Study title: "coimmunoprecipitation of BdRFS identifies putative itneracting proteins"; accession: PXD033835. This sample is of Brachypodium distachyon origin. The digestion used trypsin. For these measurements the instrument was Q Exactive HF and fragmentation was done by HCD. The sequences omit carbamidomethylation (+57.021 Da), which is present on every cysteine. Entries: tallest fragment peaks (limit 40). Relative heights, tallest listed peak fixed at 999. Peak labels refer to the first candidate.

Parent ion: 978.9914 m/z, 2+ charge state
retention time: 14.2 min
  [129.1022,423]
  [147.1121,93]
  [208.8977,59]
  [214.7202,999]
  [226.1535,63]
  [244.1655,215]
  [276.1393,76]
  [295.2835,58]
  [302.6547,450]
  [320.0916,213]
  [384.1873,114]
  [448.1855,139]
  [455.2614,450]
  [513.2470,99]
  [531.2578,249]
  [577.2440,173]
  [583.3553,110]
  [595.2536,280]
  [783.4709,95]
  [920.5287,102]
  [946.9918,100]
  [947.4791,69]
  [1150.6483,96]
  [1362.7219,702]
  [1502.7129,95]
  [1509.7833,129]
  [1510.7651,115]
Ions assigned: y1 +K = 147.11 | y2 +P = 244.17 | y4 +PN = 455.26 | y5 +K = 583.36 | y7 +SL = 783.47 | y8 +H = 920.53 | y10 +MV = 1150.65 | y12 +PD = 1362.72 | y13 +F = 1509.78 | b3 +DGM(ox) = 320.09 | b4 +K = 448.19 | b5 +F = 595.25 | b13 = 1502.71 | y1-H2O = 129.10 | y2-H2O = 226.15 | b4-CH4SO = 384.19 | b5-CH4SO = 531.26 | b5-H2O = 577.24 | parent-CH4SO^2 = 946.99 | int. M(ox)K = 276.14
Sequences that fit:
1) DGM(ox)KFPDMVHSLKPNPK, very high, 99%
Modified residues: oxidation on M3
Formula: C86H137N23O25S2
Mass error: +4.3 ppm
Explained intensity: 68%
Protein's organism: Brachypodium distachyon
Precursor neutral mass: 1955.968 Da
Stretches of unproven order: D1-M3, P6-D7, M8-V9, S11-L12, P14-N15